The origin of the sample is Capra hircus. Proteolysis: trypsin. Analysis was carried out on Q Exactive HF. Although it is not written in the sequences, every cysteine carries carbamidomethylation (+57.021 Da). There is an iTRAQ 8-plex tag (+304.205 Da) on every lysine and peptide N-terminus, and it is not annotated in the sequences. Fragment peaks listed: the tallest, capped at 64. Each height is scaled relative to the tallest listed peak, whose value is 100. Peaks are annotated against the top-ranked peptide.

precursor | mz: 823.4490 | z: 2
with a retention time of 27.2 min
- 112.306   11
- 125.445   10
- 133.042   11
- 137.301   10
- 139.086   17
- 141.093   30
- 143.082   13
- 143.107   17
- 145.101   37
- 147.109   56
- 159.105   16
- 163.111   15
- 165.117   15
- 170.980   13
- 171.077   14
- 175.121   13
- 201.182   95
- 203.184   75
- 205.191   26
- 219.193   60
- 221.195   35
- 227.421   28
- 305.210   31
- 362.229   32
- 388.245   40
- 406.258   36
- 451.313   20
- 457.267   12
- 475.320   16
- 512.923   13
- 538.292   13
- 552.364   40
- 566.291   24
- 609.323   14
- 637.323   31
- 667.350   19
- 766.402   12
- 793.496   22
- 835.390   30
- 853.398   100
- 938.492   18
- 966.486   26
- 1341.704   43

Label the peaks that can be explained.
y1 451.313
y2 552.364
y4 793.496
b1 406.258
b2 566.291
b3 637.323
b5 853.398
b6 966.486
y4-H2O++ 388.245
b5-H2O 835.390
a2 538.292
a3 609.323
a6 938.492
Imm-C(cam) 133.042
whole tag 305.210

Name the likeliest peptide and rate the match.
1) TCATDLQTK (very high, 99%)